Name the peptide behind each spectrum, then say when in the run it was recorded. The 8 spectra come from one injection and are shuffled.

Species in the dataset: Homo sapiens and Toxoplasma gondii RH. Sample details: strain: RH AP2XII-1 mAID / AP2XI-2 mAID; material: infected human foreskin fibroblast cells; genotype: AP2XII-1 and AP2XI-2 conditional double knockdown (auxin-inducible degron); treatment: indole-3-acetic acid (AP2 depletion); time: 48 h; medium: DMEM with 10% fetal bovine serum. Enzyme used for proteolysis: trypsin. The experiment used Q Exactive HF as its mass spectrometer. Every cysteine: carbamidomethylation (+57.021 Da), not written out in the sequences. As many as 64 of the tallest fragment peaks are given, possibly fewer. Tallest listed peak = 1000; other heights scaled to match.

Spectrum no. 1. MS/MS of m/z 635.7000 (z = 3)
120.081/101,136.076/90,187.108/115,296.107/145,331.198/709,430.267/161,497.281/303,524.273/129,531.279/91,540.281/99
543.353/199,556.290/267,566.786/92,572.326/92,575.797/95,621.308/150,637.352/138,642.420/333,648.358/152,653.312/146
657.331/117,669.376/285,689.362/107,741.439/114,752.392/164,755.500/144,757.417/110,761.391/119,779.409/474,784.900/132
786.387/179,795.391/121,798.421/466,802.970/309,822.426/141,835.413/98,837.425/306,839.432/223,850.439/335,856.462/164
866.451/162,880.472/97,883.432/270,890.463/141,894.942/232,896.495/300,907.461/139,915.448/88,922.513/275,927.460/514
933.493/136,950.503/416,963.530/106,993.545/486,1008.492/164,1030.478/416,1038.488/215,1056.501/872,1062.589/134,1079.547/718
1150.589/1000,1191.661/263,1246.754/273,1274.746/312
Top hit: ATQPRPEGLEALVLVPSK
Estimated confidence: 99%
Lower-ranked matches: none
Peak annotations: 331.20: y3, 430.27: y4, 531.28: b10-H2O^2+, 540.28: b10^2+, 543.35: y5, 566.79: b11-H2O^2+, 575.80: b11^2+, 642.42: y6, 755.50: y7, 802.97: y15^2+, 837.43: b8, 922.51: a9, 933.49: b9-NH3, 950.50: b9, 1079.55: b10, 1150.59: b11
Elution time: 169.0 minutes

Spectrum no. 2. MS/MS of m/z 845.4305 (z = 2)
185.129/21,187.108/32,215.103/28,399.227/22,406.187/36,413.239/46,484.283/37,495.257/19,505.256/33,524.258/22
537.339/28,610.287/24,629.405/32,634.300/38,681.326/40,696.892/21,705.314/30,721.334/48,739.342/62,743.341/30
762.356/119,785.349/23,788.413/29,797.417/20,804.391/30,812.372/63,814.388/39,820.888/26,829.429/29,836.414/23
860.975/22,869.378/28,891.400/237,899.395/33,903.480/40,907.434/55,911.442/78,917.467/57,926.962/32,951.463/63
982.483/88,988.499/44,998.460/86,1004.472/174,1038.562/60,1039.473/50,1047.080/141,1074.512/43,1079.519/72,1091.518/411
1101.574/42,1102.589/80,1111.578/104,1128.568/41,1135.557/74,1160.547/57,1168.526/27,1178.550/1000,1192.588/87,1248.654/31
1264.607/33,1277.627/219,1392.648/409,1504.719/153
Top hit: ALLDVSSLEQEVACR
Estimated confidence: 99%
Lower-ranked matches: none
Peak annotations: 185.13: b2, 187.11: int VS, 215.10: int DV, 406.19: y3, 413.24: b4, 505.26: y4, 634.30: y5, 762.36: y6, 891.40: y7, 1091.52: y9, 1160.55: y10-H2O, 1178.55: y10, 1277.63: y11, 1392.65: y12
Elution time: 200.3 minutes

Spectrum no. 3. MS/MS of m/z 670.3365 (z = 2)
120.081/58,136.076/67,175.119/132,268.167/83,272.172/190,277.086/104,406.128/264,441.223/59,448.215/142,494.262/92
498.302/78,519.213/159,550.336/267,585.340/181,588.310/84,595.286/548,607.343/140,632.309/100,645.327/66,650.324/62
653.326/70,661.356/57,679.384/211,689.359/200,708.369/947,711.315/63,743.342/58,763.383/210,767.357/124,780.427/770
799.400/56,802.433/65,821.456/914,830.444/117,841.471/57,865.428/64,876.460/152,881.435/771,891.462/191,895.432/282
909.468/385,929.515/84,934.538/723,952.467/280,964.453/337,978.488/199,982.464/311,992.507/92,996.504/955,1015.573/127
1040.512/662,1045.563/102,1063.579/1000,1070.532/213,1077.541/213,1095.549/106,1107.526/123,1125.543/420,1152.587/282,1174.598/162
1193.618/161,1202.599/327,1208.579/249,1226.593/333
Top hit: M[Oxidation]EELLIFGSER
Estimated confidence: 99%
Lower-ranked matches: none
Peak annotations: 120.08: imm. F, 175.12: y1, 277.09: b2, 406.13: b3, 448.22: y4, 519.21: b4, 595.29: y5, 708.37: y6, 821.46: y7, 934.54: y8, 1045.56: y9-H2O, 1063.58: y9
Elution time: 150.9 minutes

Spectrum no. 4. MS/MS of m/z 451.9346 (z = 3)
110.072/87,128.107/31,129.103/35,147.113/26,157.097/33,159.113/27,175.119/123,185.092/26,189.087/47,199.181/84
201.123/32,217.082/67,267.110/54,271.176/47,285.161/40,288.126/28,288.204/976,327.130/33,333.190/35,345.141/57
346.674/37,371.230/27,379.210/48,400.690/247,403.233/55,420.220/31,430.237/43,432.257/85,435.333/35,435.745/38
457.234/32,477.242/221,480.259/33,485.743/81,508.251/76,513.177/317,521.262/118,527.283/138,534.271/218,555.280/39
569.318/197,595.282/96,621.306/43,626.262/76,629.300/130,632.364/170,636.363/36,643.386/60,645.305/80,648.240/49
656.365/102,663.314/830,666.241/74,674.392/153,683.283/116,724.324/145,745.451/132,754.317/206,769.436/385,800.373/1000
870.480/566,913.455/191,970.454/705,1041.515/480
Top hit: IIGTVTSLHVSAR
Estimated confidence: 99%
Lower-ranked matches: none
Peak annotations: 110.07: imm. H, 175.12: y1, 199.18: a2, 285.16: y5^2+, 333.19: y3, 432.26: y4, 435.75: y8^2+, 527.28: y10-NH3^2+, 569.32: y5, 769.44: y7, 870.48: y8
Elution time: 68.4 minutes

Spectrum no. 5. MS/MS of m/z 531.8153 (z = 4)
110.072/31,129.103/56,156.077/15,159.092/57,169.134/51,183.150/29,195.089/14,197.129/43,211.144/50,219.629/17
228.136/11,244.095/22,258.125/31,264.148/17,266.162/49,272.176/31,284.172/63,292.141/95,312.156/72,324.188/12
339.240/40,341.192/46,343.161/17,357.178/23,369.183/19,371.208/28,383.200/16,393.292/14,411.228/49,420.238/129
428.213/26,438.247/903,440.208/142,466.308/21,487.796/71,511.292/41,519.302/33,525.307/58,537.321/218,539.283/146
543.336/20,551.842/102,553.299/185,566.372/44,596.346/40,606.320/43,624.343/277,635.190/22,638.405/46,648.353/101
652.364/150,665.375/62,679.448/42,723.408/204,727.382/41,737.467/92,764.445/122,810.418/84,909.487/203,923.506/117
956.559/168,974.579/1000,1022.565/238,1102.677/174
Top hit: VPVDGALAWLKPLVQVPGHK
Estimated confidence: 99%
Lower-ranked matches: none
Peak annotations: 110.07: imm. H, 129.10: y1-H2O, 159.09: imm. W, 169.13: a2, 183.15: int PL-CO, 195.09: int GH, 197.13: b2, 211.14: int PL, 219.63: y4^2+, 228.14: int VQ, 244.10: int DGA, 258.13: int AW, 266.16: y2-H2O, 284.17: y2, 292.14: int PGH, 312.16: int PVD, 339.24: int LKP, 341.19: y3, 343.16: int VDGA, 357.18: int DGAL, 371.21: int LAW, 411.23: b4, 420.24: y4-H2O, 438.25: y4, 487.80: y9^2+, 511.29: a6, 537.32: y5, 539.28: b6, 543.34: y10-NH3^2+, 551.84: y10^2+, 553.30: int PVDGAL, 648.35: y6-NH3, 652.36: b7, 665.38: y6, 723.41: b8, 764.45: y7, 909.49: b9, 974.58: y9, 1022.57: b10, 1102.68: y10
Elution time: 270.5 minutes

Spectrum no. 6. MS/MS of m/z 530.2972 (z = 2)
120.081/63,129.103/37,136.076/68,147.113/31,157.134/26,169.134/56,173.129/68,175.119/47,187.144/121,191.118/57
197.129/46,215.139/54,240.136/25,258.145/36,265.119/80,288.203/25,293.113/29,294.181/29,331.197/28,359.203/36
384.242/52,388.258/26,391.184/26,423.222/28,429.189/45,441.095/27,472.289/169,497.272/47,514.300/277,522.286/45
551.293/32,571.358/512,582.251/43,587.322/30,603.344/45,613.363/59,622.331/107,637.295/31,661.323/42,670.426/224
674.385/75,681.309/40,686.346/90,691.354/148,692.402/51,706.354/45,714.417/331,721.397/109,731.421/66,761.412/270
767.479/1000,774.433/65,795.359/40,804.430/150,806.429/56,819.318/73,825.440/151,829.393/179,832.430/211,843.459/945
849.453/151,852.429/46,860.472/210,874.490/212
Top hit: YEPVVISPR
Estimated confidence: 99%
Lower-ranked matches: none
Peak annotations: 136.08: imm. Y, 175.12: y1, 265.12: a2, 293.11: b2, 359.20: y3, 384.24: y7^2+, 472.29: y4, 571.36: y5, 670.43: y6, 767.48: y7
Elution time: 62.8 minutes

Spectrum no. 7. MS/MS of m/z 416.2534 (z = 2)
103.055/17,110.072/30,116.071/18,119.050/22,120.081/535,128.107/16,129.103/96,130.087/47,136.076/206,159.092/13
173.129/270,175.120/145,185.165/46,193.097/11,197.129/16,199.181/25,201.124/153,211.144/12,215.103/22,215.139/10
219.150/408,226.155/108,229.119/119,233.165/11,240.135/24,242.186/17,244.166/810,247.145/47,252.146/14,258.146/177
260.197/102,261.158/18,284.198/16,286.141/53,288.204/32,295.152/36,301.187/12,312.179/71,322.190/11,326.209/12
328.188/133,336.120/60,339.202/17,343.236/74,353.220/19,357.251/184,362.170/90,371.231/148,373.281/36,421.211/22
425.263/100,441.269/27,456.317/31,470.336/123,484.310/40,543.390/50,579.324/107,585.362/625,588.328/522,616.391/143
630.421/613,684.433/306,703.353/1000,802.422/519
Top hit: FVDILPK
Estimated confidence: 99%
Lower-ranked matches: none
Peak annotations: 120.08: imm. F, 129.10: y1-H2O, 130.09: y1-NH3, 201.12: int DI-CO, 211.14: int LP, 215.10: int VD, 219.15: a2, 226.16: y2-H2O, 229.12: int DI, 244.17: y2, 247.15: b2, 328.19: int VDI, 357.25: y3, 362.17: b3, 441.27: int VDIL, 470.34: y4, 585.36: y5, 684.43: y6
Elution time: 106.4 minutes

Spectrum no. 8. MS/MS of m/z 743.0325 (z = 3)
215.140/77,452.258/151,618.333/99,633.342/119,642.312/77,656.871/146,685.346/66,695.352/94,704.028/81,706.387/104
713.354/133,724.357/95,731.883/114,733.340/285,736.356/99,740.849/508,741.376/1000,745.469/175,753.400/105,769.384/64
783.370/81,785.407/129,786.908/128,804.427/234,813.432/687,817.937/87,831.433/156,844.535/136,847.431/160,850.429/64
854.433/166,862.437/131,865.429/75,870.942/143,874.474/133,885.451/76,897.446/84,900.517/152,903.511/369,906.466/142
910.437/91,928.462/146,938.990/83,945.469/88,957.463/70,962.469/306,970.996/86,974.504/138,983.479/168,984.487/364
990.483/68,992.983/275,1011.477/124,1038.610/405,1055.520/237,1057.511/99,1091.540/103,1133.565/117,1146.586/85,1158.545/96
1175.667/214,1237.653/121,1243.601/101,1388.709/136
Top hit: LEEDDPTDHHGHVTSVAVLR
Estimated confidence: 99%
Lower-ranked matches: none
Peak annotations: 215.14: a2, 656.87: y12^2+, 745.47: y7, 804.43: y15-H2O^2+, 813.43: y15^2+, 844.54: y8, 862.44: y16-NH3^2+, 870.94: y16^2+, 928.46: y17^2+, 984.49: y18-NH3^2+, 992.98: y18^2+, 1038.61: y10, 1057.51: y19^2+, 1175.67: y11
Elution time: 55.1 minutes